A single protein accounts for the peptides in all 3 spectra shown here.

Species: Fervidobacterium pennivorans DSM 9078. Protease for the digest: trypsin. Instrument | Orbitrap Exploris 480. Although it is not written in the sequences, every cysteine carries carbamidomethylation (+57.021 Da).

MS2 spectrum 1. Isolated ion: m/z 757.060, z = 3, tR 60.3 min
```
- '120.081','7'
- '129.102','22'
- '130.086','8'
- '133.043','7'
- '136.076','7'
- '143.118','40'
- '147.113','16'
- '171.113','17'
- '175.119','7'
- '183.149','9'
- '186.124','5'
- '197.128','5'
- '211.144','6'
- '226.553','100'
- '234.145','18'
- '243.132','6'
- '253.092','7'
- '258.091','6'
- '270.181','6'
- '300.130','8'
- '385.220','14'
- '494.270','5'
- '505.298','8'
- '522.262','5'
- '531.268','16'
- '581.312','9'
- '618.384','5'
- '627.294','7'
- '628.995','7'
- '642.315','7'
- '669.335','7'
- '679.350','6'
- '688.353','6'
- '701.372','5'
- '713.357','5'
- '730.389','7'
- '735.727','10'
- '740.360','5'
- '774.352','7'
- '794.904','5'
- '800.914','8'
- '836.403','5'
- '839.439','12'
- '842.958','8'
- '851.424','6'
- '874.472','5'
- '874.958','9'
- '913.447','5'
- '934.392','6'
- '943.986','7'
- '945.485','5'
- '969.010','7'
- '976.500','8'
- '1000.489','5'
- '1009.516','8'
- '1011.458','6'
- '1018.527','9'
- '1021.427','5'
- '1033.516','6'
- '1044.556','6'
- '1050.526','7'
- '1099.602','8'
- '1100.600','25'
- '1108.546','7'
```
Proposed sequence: GIVDHFGLHGKVDM[Oxidation]EIGTLSK
Estimated confidence: 0.99
Ion assignments:
120.081 F immonium
129.102 y1-H2O
130.086 y1-NH3
143.118 a2
147.113 y1
171.113 b2
234.145 y2
270.181 b3
494.270 a5
505.298 y5
522.262 b5
581.312 b11++
618.384 y6
669.335 b6
679.350 b13-H2O++
688.353 b13++
730.389 y7-NH3
735.727 parent-CH4SO+++
800.914 y15++
839.439 b8
874.472 y16++
945.485 y9-CH4SO
976.500 b9
1000.489 y18++
1009.516 b19-H2O++
1018.527 b19++
1033.516 b10
1044.556 y10-CH4SO
1108.546 y10

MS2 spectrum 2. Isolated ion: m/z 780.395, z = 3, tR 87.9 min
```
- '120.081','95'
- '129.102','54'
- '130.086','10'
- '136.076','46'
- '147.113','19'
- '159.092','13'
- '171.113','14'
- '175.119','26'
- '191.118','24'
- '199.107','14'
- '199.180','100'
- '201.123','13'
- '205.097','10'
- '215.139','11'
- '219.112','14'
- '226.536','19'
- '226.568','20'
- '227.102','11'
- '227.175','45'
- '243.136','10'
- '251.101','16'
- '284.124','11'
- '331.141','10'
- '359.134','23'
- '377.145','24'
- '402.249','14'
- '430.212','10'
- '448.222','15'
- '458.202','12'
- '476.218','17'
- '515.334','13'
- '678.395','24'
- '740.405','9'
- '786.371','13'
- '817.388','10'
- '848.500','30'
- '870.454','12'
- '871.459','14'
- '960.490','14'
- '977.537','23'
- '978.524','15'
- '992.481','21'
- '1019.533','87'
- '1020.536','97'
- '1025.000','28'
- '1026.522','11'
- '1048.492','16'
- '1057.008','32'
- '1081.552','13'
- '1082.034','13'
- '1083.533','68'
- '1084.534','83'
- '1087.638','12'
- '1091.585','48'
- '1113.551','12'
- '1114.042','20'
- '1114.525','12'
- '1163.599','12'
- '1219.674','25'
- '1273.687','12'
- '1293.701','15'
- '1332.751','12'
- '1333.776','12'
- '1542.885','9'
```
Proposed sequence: ILEDEMEM[Oxidation]LKNEGLYINIR
Estimated confidence: 0.90
Competing matches: ILEDEM[Oxidation]EMLKNEGLYINIR (0.05)
Ion assignments under the best match:
136.076 Y immonium
175.119 y1
199.180 a2
227.175 b2
402.249 y3
515.334 y4
678.395 y5
740.405 y12++
848.500 y7
870.454 y14++
977.537 y8
992.481 y16++
1025.000 y17-CH4SO++
1048.492 y17-NH3++
1057.008 y17++
1081.552 y18-CH4SO++
1091.585 y9
1113.551 y18++
1219.674 y10
1332.751 y11

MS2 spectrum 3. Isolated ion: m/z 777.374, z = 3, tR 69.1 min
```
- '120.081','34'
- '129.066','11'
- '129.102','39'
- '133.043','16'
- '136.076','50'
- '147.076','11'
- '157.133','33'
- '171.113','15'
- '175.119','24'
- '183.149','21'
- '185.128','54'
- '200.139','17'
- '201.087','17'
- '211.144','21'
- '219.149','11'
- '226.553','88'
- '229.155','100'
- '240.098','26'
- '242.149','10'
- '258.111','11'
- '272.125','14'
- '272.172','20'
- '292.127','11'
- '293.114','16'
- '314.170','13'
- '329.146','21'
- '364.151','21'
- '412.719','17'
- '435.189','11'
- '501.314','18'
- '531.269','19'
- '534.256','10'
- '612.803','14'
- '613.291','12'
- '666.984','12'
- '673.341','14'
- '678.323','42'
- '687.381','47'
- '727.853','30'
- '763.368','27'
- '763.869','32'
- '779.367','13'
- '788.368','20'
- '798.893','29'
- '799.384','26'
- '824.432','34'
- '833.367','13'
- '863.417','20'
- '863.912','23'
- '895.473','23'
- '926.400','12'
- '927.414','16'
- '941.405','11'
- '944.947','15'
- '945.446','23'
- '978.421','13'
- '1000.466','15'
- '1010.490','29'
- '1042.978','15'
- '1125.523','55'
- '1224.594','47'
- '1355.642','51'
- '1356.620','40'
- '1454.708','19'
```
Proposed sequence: LAEQYEAAVMVDDAHGEGVLGR
Estimated confidence: 0.99
Ion assignments:
136.076 Y immonium
157.133 a2
171.113 internal-AV
175.119 y1
185.128 b2
201.087 internal-AE
240.098 internal-EQ-H2O
242.149 internal-AAV
258.111 internal-EQ
272.125 internal-EAA
292.127 internal-QY
293.114 internal-YE
314.170 b3
329.146 internal-AEQ
364.151 internal-YEA
412.719 y8++
435.189 internal-YEAA
501.314 y5
612.803 y12++
678.323 y13++
687.381 y7
727.853 y14++
763.368 y15++
763.869 y15++ isotope
798.893 y16++
824.432 y8
863.417 y17++
863.912 y17++ isotope
895.473 y9
944.947 y18++
945.446 y18++ isotope
1000.466 y19-NH3++
1010.490 y10
1125.523 y11
1224.594 y12
1355.642 y13
1454.708 y14

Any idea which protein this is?
8-amino-7-ketopelargonate synthase (Ferpe_1636, H9UDV1).

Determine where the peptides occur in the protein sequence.
ILEDEMEMLKNEGLYINIR (6-24), LAEQYEAAVMVDDAHGEGVLGR (198-219), GIVDHFGLHGKVDMEIGTLSK (223-243).

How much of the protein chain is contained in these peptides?
The peptides cover 62 of the 395 residues, i.e. 16%.